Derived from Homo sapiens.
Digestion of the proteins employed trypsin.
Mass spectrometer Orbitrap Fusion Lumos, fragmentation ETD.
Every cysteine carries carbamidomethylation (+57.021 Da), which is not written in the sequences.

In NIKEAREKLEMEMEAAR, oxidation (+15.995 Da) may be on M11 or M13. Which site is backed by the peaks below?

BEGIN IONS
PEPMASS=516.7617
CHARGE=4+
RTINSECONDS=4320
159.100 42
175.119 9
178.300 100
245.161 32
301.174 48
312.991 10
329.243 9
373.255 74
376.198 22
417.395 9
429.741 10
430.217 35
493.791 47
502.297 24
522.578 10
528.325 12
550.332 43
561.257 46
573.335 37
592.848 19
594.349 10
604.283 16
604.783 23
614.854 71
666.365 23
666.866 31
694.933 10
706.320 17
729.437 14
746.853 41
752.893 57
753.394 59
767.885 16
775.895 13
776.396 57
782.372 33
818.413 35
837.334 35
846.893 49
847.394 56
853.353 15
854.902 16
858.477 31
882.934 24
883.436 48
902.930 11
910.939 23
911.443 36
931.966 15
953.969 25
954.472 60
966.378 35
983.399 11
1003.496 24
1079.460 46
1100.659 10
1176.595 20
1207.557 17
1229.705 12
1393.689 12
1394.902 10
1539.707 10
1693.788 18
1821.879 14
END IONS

The observation of z5 at 561.257 and c12 2+ at 752.893 is consistent with M11 and inconsistent with M13. M11 is the site: NIKEAREKLEM(+15.99)EMEAAR.

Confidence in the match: very high, 99%
Fragment annotation:
  175.119 y1
  706.320 y6
  853.353 y7
  159.100 z1
  301.174 z3
  430.217 z4
  561.257 z5
  837.334 z7
  966.378 z8
  1079.460 z9
  1207.557 z10
  604.283 z10 2+
  746.853 z12 2+
  782.372 z13 2+
  846.893 z14 2+
  910.939 z15 2+
  245.161 c2
  373.255 c3
  502.297 c4
  573.335 c5
  729.437 c6
  858.477 c7
  429.741 c7 2+
  493.791 c8 2+
  550.332 c9 2+
  614.854 c10 2+
  752.893 c12 2+
  818.413 c13 2+
  882.934 c14 2+
  953.969 c16 2+
  1693.788 z14+H
  1821.879 z15+H
  604.783 z10 2+ 13C
  753.394 c12 2+ 13C
  847.394 z14 2+ 13C
  883.436 c14 2+ 13C
  911.443 z15 2+ 13C